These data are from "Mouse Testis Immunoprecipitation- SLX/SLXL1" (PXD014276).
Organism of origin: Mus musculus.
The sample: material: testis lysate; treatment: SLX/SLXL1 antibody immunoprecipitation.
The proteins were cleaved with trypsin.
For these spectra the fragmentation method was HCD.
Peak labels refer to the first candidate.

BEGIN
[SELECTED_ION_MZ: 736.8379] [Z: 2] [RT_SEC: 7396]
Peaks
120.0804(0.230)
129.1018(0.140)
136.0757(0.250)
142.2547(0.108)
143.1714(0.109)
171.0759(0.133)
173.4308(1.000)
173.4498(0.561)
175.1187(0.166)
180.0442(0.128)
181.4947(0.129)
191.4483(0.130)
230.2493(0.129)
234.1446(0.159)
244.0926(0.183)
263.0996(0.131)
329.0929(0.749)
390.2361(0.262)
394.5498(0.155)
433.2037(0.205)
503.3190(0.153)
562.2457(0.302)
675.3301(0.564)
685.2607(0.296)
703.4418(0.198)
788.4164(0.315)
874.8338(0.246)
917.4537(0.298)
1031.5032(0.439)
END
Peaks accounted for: 175.1187 is y1; 433.2037 is y3; 562.2457 is y4; 675.3301 is y5; 788.4164 is y6; 917.4537 is y7; 1031.5032 is y8; 329.0929 is b3; 685.2607 is b6; 244.0926 is int. NE
Assignment: (-17.03)-QGC(+57.02)INEIIEEER
Posterior probability: 99%
Not ruled out: none
Chemical formula: C60H97N17O24S
Share of listed intensity explained: 45%
Backbone bonds with an ion: 8 of 11
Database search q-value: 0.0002
Protein: Meiosis-specific nuclear structural protein 1 (Mns1, Q61884)
Position in protein: 437-448
Protein's organism: Mus musculus
Stretches of unproven order: Q1-C3